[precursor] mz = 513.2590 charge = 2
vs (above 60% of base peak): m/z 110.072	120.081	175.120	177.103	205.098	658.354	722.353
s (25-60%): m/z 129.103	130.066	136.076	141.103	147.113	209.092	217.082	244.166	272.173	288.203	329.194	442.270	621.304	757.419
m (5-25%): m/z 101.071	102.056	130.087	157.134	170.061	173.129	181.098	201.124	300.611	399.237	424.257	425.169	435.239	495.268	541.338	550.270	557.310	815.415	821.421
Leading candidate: GFVTADM(+15.99)IR [secure]
Modifications: oxidation on M7
Formula: C44H72N12O14S
Precursor error: +2.2 ppm
Cleavages seen: 7 of 8
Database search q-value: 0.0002
Protein: NADH-cytochrome b5 reductase 1 (CYB5R1, Q9UHQ9)
Species: Homo sapiens
Precursor neutral mass: 1024.503 Da
Annotation: 175.12 -> y1 | 288.20 -> y2 | 435.24 -> y3 | 550.27 -> y4 | 621.30 -> y5 | 722.35 -> y6 | 821.42 -> y7 | 205.10 -> b2 | 557.31 -> y5-64 | 658.35 -> y6-64 | 757.42 -> y7-64 | 177.10 -> a2 | 120.08 -> imm. F

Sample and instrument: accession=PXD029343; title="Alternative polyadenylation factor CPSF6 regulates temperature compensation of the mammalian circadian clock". Taxon: Homo sapiens. Conditions of this sample: strain: U-2 OS; material: cells. Digestion was done with trypsin. Spectra were recorded on Q Exactive HF using HCD fragmentation.